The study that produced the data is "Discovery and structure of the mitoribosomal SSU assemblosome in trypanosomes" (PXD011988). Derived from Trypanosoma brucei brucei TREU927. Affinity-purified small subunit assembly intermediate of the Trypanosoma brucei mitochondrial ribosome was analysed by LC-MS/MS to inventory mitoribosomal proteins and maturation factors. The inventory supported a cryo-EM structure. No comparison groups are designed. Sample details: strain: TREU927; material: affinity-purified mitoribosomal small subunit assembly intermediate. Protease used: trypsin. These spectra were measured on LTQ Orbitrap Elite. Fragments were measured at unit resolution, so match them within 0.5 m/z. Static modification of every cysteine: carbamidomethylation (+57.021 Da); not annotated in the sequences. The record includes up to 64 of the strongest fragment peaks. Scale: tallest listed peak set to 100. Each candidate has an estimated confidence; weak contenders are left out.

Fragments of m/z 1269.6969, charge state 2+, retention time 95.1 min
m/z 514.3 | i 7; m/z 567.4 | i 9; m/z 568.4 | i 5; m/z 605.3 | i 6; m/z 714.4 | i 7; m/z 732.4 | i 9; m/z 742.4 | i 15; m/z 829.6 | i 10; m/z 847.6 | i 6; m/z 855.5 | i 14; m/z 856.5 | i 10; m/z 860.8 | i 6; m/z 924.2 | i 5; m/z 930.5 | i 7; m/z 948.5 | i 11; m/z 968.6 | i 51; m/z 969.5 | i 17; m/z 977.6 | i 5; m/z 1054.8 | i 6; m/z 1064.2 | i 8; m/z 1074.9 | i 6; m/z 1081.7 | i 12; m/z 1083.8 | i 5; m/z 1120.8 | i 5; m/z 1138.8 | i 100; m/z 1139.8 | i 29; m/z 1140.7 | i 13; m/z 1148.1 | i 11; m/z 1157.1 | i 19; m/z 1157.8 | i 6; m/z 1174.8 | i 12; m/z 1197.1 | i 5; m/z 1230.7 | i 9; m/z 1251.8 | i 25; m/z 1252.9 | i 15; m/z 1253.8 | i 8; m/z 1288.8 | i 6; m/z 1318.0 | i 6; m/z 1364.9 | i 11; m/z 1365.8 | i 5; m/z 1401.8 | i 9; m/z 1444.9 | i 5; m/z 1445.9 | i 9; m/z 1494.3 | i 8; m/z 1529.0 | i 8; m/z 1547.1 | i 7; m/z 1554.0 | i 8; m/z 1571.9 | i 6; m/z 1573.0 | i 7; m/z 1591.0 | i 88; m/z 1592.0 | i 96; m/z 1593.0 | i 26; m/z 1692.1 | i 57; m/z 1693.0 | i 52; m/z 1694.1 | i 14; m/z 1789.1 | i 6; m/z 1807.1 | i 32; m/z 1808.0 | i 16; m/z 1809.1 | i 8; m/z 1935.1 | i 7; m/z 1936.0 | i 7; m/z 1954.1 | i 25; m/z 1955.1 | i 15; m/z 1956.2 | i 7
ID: LIWTAFDTPELIGILLHDETIK, probability 99%
PTMs: none
Chemical formula: C120H188N26O34
Calculated mass: 2537.3781 Da
Mass error: +0.4 ppm
Share of listed intensity explained: 77%
Cleavages seen: 14 of 21
Protein match: Uncharacterized protein (Tb10.70.7650, Q38CI0)
Position in protein: 91-112
Taxon: Trypanosoma brucei
Neutral mass: 2537.379 Da
Fragment assignments:
m/z 514.3 | i 7 | annotation b_4; m/z 567.4 | i 9 | annotation b_5-18; m/z 568.4 | i 5 | annotation ?; m/z 605.3 | i 6 | annotation y_5; m/z 714.4 | i 7 | annotation b_6-18; m/z 732.4 | i 9 | annotation b_6; m/z 742.4 | i 15 | annotation y_6; m/z 829.6 | i 10 | annotation b_7-18; m/z 847.6 | i 6 | annotation b_7; m/z 855.5 | i 14 | annotation y_7; m/z 856.5 | i 10 | annotation ?; m/z 860.8 | i 6 | annotation ?; m/z 924.2 | i 5 | annotation ?; m/z 930.5 | i 7 | annotation b_8-18; m/z 948.5 | i 11 | annotation b_8; m/z 968.6 | i 51 | annotation y_8; m/z 969.5 | i 17 | annotation y_8 13C; m/z 977.6 | i 5 | annotation y_17^2; m/z 1054.8 | i 6 | annotation y_19-18^2; m/z 1064.2 | i 8 | annotation ?; m/z 1074.9 | i 6 | annotation ?; m/z 1081.7 | i 12 | annotation y_9; m/z 1083.8 | i 5 | annotation ?; m/z 1120.8 | i 5 | annotation y_10-18; m/z 1138.8 | i 100 | annotation y_10; m/z 1139.8 | i 29 | annotation y_10 13C; m/z 1140.7 | i 13 | annotation ?; m/z 1148.1 | i 11 | annotation ?; m/z 1157.1 | i 19 | annotation y_20^2; m/z 1157.8 | i 6 | annotation ?; m/z 1174.8 | i 12 | annotation b_10; m/z 1197.1 | i 5 | annotation ?; m/z 1230.7 | i 9 | annotation ?; m/z 1251.8 | i 25 | annotation y_11; m/z 1252.9 | i 15 | annotation y_11 13C; m/z 1253.8 | i 8 | annotation ?; m/z 1288.8 | i 6 | annotation ?; m/z 1318.0 | i 6 | annotation ?; m/z 1364.9 | i 11 | annotation y_12; m/z 1365.8 | i 5 | annotation y_12 13C; m/z 1401.8 | i 9 | annotation ?; m/z 1444.9 | i 5 | annotation ?; m/z 1445.9 | i 9 | annotation ?; m/z 1494.3 | i 8 | annotation ?; m/z 1529.0 | i 8 | annotation ?; m/z 1547.1 | i 7 | annotation ?; m/z 1554.0 | i 8 | annotation ?; m/z 1571.9 | i 6 | annotation ?; m/z 1573.0 | i 7 | annotation y_14-18; m/z 1591.0 | i 88 | annotation y_14; m/z 1592.0 | i 96 | annotation y_14 13C; m/z 1593.0 | i 26 | annotation ?; m/z 1692.1 | i 57 | annotation y_15; m/z 1693.0 | i 52 | annotation y_15 13C; m/z 1694.1 | i 14 | annotation ?; m/z 1789.1 | i 6 | annotation y_16-18; m/z 1807.1 | i 32 | annotation y_16; m/z 1808.0 | i 16 | annotation y_16 13C; m/z 1809.1 | i 8 | annotation ?; m/z 1935.1 | i 7 | annotation ?; m/z 1936.0 | i 7 | annotation ?; m/z 1954.1 | i 25 | annotation y_17; m/z 1955.1 | i 15 | annotation y_17 13C; m/z 1956.2 | i 7 | annotation ?